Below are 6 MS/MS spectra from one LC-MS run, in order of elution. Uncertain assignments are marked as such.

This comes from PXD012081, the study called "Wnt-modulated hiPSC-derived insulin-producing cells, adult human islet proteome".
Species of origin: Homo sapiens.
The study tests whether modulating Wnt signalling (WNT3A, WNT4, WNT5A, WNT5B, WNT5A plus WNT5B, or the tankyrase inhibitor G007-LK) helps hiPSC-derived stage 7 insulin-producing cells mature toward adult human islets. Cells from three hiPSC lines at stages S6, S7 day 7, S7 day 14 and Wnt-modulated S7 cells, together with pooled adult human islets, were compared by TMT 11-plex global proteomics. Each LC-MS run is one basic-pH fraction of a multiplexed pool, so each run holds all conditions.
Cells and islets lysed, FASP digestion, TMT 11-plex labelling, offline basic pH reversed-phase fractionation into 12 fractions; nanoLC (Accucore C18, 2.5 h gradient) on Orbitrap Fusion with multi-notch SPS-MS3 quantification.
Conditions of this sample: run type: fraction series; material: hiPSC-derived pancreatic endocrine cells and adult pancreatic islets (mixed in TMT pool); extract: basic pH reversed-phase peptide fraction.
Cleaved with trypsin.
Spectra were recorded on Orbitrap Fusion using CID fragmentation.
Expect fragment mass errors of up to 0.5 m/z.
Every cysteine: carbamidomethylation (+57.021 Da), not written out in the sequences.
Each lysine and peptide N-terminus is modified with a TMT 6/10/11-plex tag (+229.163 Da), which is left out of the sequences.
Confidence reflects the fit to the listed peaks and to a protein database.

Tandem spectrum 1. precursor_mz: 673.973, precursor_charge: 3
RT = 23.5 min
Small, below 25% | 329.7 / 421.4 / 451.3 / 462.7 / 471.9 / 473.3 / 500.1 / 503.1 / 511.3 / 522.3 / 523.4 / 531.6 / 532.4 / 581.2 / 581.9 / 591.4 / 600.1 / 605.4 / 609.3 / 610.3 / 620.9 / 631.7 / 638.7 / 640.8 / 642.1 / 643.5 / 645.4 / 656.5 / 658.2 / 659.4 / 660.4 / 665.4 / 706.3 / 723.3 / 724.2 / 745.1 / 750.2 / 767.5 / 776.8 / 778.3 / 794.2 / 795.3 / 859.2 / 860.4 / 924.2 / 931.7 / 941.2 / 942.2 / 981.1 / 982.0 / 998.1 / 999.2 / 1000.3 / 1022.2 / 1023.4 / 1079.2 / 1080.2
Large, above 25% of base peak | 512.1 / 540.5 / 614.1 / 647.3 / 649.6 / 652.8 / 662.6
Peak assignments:
m/z 512.1: b8++ or b4-H2O
m/z 614.1: b10++
m/z 540.5: b9++
m/z 649.6: b11++
m/z 794.2: y7
m/z 750.2: b13++
m/z 723.3: y6
m/z 859.2: b7 or b15++
m/z 998.1: y9
m/z 658.2: b5
m/z 609.3: y5
m/z 999.2: y9 13C
m/z 1079.2: b9
m/z 522.3: y4
m/z 795.3: y7 13C
m/z 638.7: y11++
m/z 724.2: y6 13C
m/z 1080.2: b9 13C
m/z 941.2: y8
m/z 473.3: b3
m/z 745.1: b6
m/z 610.3: y5 13C
m/z 523.4: y4 13C
m/z 942.2: y8 13C
m/z 581.2: y10++
Possible identities: {"GN(+0.98)AGQSNYGFANSAM(+15.99)ER": "85%", "GNAGQ(+0.98)SNYGFANSAM(+15.99)ER": "10%"}
Intensity explained: 48% | Bond coverage: 10 of 16 | Protein's organism: Homo sapiens | Residues whose order the peaks leave open: G1-A3, G4-Q5, A14-R17

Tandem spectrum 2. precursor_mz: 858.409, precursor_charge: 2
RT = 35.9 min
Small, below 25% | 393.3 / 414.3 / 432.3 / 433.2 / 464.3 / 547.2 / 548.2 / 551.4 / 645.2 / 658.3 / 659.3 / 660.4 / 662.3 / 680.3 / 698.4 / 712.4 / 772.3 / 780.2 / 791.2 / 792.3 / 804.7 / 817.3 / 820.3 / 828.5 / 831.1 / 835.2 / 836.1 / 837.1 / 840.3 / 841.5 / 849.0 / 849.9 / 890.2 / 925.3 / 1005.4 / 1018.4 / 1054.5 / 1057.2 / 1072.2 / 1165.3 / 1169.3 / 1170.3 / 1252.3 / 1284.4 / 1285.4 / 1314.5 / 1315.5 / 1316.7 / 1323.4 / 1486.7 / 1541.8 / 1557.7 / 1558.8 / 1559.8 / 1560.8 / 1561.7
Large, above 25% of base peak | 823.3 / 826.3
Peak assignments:
m/z 826.3: b5
m/z 1169.3: b8
m/z 547.2: y4
m/z 1284.4: b9
m/z 1054.5: b7
m/z 432.3: y3
m/z 662.3: y5
m/z 925.3: b6
m/z 1323.4: y11
m/z 551.4: b3
m/z 464.3: b2
m/z 1541.8: b11
m/z 1285.4: b9 13C
m/z 393.3: b1
m/z 1170.3: b8 13C
m/z 548.2: y4 13C
m/z 433.2: y3 13C
Possible identities: {"YASFQVEN(+0.98)DQER": "99%"}
Intensity explained: 41% | Bond coverage: 9 of 11 | Protein's organism: Homo sapiens | Residues whose order the peaks leave open: F4-Q5, Q10-E11

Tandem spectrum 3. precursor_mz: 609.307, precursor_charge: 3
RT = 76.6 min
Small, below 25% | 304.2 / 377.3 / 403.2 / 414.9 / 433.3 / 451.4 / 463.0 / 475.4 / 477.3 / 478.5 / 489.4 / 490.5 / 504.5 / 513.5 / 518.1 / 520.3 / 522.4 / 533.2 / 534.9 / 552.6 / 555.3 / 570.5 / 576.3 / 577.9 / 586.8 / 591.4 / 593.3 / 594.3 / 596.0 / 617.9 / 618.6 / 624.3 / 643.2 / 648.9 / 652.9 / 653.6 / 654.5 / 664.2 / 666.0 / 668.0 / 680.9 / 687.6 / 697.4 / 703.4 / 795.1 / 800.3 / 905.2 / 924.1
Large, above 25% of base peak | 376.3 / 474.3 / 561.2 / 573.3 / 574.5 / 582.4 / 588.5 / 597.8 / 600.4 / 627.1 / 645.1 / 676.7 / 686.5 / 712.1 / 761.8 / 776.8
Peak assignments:
m/z 627.1: b9++
m/z 573.3: y5
m/z 676.7: b10++
m/z 561.2: b8-H2O++
m/z 712.1: b11++
m/z 474.3: y4
m/z 686.5: y6
m/z 513.5: b7++
m/z 403.2: y3
m/z 475.4: y4 13C
m/z 664.2: b4
m/z 304.2: y2
m/z 570.5: b8++
m/z 555.3: y5-H2O
m/z 800.3: y7
m/z 451.4: y8++
Possible identities: {"MSSEMETNIVAVER at M+1": "99%"}
Intensity explained: 39% | Bond coverage: 8 of 13 | Protein's organism: Homo sapiens | Residues whose order the peaks leave open: M1-E4, M5-E6, E13-R14

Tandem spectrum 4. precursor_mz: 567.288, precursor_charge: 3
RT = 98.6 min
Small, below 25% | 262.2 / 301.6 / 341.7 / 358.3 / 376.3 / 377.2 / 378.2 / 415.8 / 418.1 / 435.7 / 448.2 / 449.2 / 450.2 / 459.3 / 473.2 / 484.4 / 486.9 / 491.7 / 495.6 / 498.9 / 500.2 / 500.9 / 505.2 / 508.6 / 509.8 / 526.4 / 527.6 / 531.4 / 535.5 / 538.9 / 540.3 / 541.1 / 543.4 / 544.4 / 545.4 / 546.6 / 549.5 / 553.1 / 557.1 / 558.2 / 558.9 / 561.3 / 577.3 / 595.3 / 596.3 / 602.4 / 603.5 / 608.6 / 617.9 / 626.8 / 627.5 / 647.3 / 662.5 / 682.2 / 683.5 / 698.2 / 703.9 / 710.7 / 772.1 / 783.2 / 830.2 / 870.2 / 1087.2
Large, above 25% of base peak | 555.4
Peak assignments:
m/z 617.9: b9-H2O++
m/z 544.4: b8-H2O++
m/z 500.9: b7-H2O++
m/z 662.5: y12++ or b10++
m/z 448.2: y4
m/z 549.5: y10++
m/z 595.3: y5
m/z 682.2: y6
m/z 459.3: b6++
m/z 602.4: b3
m/z 262.2: y2
m/z 626.8: b9++
m/z 509.8: b7++
m/z 596.3: y5 13C
m/z 449.2: y4 13C
m/z 783.2: y7
m/z 603.5: b3 13C
Possible identities: {"FPQLDSTSFAN(+0.98)SR": "85%", "another sequence or form": "15%"}
Intensity explained: 41% | Bond coverage: 6 of 12 | Protein's organism: Homo sapiens | Residues whose order the peaks leave open: F1-Q3, L4-S6, A10-N11, S12-R13

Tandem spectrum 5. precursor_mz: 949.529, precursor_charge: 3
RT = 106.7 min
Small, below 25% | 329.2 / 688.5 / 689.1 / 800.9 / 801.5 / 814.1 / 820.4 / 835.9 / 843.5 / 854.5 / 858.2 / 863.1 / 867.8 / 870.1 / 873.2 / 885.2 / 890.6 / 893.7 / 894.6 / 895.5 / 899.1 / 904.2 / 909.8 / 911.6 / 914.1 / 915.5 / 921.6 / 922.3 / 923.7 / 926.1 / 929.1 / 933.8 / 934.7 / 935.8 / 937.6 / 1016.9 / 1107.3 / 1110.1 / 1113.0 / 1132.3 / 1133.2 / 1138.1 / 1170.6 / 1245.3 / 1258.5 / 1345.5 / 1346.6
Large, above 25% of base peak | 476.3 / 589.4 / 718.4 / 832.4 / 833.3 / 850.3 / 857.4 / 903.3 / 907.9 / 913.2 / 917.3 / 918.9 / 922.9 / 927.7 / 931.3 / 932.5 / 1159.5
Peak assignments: no assignments
Possible identities: no peptide assigned

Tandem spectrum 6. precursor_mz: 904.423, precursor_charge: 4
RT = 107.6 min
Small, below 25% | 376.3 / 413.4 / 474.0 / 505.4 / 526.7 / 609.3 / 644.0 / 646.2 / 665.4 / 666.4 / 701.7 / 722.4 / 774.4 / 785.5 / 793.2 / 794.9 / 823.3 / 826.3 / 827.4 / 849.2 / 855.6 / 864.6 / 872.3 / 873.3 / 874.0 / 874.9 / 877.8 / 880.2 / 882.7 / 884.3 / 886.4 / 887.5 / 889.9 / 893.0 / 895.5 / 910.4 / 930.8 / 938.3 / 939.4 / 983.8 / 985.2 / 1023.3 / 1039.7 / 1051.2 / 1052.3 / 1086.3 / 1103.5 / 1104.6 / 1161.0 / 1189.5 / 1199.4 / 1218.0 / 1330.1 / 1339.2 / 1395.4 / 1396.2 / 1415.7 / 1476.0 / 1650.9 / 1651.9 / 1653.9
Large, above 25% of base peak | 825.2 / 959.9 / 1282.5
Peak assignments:
m/z 959.9: b12++
m/z 825.2: y4
m/z 1282.5: b18++
m/z 1339.2: b19++
m/z 794.9: b9++
m/z 1039.7: b13++
m/z 665.4: y3
m/z 849.2: y12++
m/z 938.3: y5
m/z 1161.0: b15++
m/z 826.3: y4 13C
m/z 874.9: b10++
m/z 1395.4: b20++
m/z 376.3: y1
m/z 939.4: y5 13C
m/z 910.4: b11++
m/z 505.4: y2
m/z 1189.5: b16++
m/z 1218.0: b17++
m/z 666.4: y3 13C
m/z 1330.1: b19-H2O++
Possible identities: {"KEDDPN(+0.98)EDWCAVCQNGGELLCCEK": "85%", "another sequence or form": "15%"}
Intensity explained: 56% | Bond coverage: 14 of 23 | Protein's organism: Homo sapiens | Residues whose order the peaks leave open: K1-W9, Q14-N15